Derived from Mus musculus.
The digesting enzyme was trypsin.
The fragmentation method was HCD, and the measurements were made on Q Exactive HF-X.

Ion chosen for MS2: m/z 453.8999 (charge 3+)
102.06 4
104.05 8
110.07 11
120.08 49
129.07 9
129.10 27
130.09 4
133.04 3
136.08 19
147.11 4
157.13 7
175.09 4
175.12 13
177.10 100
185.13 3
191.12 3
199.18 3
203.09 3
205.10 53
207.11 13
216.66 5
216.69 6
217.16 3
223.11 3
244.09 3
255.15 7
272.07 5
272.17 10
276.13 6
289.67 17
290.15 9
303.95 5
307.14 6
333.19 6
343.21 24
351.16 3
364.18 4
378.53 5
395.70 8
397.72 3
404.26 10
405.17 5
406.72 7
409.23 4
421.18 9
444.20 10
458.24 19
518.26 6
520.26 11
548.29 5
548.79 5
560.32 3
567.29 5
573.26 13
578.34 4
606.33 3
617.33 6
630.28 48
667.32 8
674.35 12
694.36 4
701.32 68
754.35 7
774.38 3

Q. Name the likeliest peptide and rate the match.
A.
1) RKTGYSFVNC(cam)K (99%)

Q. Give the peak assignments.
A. 120.08 is imm(F), 129.10 is y1-H2O, 136.08 is imm(Y), 520.26 is y4, 421.18 is y3, 667.32 is y5, 754.35 is y6, 307.14 is y2, 130.09 is y1-NH3, 147.11 is y1, 578.34 is a5, 606.33 is b5, 133.04 is imm(C(cam))

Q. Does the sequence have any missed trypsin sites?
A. Missed cleavages: 2; C-terminal to R1 and K2.

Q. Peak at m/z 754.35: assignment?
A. What appears at m/z 754.35 is y6, namely the last 6 residues (SFVNCK), charge 1+.

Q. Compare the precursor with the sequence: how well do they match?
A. The deviation from the calculated m/z of 453.8994 is +1.0 ppm.

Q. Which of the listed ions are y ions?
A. y1, y2, y3, y4, y5 and y6.